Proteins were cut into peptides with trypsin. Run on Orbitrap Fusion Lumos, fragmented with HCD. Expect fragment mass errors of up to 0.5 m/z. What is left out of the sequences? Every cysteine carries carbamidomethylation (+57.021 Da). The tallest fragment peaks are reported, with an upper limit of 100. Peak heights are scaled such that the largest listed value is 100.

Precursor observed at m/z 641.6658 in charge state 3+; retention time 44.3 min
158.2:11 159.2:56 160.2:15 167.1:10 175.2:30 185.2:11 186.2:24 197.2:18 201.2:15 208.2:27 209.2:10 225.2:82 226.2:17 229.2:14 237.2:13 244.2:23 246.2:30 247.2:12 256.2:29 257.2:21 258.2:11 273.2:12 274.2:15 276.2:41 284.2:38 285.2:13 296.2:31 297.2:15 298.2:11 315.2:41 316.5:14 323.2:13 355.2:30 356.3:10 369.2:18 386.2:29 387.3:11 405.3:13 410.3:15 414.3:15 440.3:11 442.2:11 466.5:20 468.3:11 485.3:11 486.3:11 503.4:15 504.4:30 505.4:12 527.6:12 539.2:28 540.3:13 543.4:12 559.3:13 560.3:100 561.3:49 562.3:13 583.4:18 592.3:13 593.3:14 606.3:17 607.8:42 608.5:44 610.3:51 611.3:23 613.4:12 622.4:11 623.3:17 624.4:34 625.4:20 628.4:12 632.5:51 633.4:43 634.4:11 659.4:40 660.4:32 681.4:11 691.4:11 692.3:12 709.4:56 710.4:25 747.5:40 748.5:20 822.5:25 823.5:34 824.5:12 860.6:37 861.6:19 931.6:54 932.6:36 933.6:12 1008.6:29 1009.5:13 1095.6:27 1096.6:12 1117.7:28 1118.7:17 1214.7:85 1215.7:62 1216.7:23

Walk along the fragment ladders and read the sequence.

A neutral mass of 1921.976 Da follows from the precursor at m/z 641.6658 with charge 3+.

y ions: C-terminus first, starting mass water plus a proton (19.018):
y1 175.2: +156.2 = R
y2 276.2: +101.0 = T
y3 405.3: +129.1 = E
y4 504.4: +99.1 = V
y5 632.5: +128.1 = K/Q
y6 747.5: +115.0 = D
y7 860.6: +113.1 = L/I
y8 931.6: +71.0 = A
y9 1117.7: +186.1 = W
y10 1214.7: +97.0 = P
MH+ - last y ion: 708.3 = an open gap

The b ions, taken from the N-terminus, build up from a proton (1.007):
b2 225.2: +224.2 = a gap consistent with H + S
b3 296.2: +71.0 = A
b4 410.3: +114.1 = N
b5 539.2: +128.9 = E
b6 610.3: +71.1 = A
b7 709.4: +99.1 = V

Sequence with mass gaps: [224.2 Da]ANEAVPWALD(K/Q)VETR. Read L as L or I.

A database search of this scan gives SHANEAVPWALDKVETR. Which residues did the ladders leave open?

Gap 224.2 -> SH (224.091)
Total: 1921.965 Da calculated, 1921.976 Da from the precursor.

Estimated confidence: very high, 99%
Fragment matches:
- y1-NH3+, 158.2
- W immonium, 159.2
- y1+, 175.2
- a2+, 197.2
- b2+, 225.2
- y2+, 276.2
- b3+, 296.2
- b7++, 355.2
- y3+, 405.3
- b4+, 410.3
- y8++, 466.5
- y4-H2O+, 486.3
- y4+, 504.4
- y4+ isotope, 505.4
- b5+, 539.2
- b5+ isotope, 540.3
- y9++, 559.3
- b6-H2O+, 592.3
- b6-NH3+, 593.3
- y10++, 607.8
- b6+, 610.3
- b6+ isotope, 611.3
- y5+, 632.5
- a7+, 681.4
- b7-H2O+, 691.4
- b7+, 709.4
- y6+, 747.5
- y6+ isotope, 748.5
- y7+, 860.6
- y7+ isotope, 861.6
- y8+, 931.6
- y8+ isotope, 932.6
- y9+, 1117.7
- y9+ isotope, 1118.7
- y10+, 1214.7
- y10+ isotope, 1215.7